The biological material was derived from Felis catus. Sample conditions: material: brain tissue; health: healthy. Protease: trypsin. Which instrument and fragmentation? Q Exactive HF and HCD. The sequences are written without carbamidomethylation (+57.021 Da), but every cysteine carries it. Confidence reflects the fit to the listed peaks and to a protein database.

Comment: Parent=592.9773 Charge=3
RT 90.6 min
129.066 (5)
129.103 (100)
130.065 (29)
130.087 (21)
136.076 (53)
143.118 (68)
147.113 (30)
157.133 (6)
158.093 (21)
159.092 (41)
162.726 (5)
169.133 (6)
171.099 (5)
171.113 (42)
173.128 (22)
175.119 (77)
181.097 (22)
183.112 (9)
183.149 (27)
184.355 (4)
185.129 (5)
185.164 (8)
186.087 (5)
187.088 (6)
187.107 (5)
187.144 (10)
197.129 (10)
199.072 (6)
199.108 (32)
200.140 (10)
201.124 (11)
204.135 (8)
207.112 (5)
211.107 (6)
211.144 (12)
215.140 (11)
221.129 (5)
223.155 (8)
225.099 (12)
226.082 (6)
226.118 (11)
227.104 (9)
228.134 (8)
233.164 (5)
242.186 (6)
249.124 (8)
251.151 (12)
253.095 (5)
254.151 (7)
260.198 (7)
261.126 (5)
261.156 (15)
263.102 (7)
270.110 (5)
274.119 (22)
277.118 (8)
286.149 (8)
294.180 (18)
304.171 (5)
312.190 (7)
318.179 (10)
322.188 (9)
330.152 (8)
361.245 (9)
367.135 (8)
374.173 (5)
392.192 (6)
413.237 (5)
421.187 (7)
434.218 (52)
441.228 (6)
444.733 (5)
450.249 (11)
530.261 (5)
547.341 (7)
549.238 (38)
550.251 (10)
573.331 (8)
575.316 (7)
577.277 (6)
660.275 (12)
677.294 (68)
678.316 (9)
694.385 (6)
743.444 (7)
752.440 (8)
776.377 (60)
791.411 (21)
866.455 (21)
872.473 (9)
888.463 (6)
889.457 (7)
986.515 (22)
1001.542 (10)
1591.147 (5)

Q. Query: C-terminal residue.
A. Arginine, symbol R.

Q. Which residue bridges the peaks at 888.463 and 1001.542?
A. That is a gap of 113.079, so it matches leucine or isoleucine (L/I) (residue mass 113.084).

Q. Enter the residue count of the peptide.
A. A total of 14 residues.

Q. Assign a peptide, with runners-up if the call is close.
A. LKSWFEPLVQDMQR
Estimated probability: 99%

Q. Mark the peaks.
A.
y1 +R 175.119
y3 +MQ 434.218
y4 +D 549.238
y5 +Q 677.294
y6 +V 776.377
y7 +L 889.457
y8 +P 986.515
b2 +LK 242.186
b6 791.411
b7 +P 888.463
b7²⁺ 444.733
b8 +L 1001.542
y1-NH3 158.093
y2-NH3 286.149
y5-NH3 660.275
y5-H2O²⁺ 330.152
b3-NH3 312.190
int. FEP 374.173
int. SWF 421.187
W immonium 159.092

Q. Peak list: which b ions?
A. b2, b6, b7 and b8.

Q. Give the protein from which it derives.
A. Apolipoprotein E (NOP53, A0ABI7Y5R7), residues 481 to 494.